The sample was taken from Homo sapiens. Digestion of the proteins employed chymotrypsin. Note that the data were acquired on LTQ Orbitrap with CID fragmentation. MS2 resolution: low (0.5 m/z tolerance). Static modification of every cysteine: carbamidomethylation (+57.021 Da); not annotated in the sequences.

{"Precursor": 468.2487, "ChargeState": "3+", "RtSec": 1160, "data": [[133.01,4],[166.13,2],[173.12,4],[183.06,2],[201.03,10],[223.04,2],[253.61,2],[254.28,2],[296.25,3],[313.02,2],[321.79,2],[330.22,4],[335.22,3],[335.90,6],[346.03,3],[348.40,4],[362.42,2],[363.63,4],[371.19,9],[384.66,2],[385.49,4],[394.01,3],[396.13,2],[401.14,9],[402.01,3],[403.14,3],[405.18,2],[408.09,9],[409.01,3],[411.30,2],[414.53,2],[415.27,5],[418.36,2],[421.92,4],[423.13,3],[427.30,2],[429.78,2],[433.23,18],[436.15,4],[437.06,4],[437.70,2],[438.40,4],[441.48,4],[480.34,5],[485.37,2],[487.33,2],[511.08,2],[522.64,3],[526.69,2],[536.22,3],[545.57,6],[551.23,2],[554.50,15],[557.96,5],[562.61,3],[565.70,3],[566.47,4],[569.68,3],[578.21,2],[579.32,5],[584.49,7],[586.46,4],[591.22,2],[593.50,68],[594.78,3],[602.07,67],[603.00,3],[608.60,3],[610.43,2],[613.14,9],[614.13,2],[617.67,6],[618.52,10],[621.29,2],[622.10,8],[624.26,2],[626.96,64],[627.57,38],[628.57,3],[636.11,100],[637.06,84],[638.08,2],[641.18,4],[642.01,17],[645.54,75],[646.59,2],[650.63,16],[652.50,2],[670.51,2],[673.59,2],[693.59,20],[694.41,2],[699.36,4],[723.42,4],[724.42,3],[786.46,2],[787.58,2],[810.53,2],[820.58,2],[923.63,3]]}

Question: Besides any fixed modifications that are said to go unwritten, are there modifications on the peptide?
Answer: No, there is none to report.

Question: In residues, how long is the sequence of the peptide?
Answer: A total of 13 residues.

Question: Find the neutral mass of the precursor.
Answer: 1401.724 Da, which is the difference m/z − 1.00728 multiplied by 3.

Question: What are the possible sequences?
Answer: ISASKSIVHPSYN (prob. 99%)

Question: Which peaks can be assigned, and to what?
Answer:
m/z 296.25: y2
m/z 480.34: y4
m/z 602.07: y11²⁺
m/z 645.54: y12²⁺
m/z 201.03: b2
m/z 487.33: b5
m/z 923.63: b9
m/z 554.50: b11²⁺
m/z 636.11: b12²⁺
m/z 626.96: b12-H2O²⁺

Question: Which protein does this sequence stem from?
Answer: Serine protease 1 (PRSS1, P00760, Bos taurus), residues 88 to 100.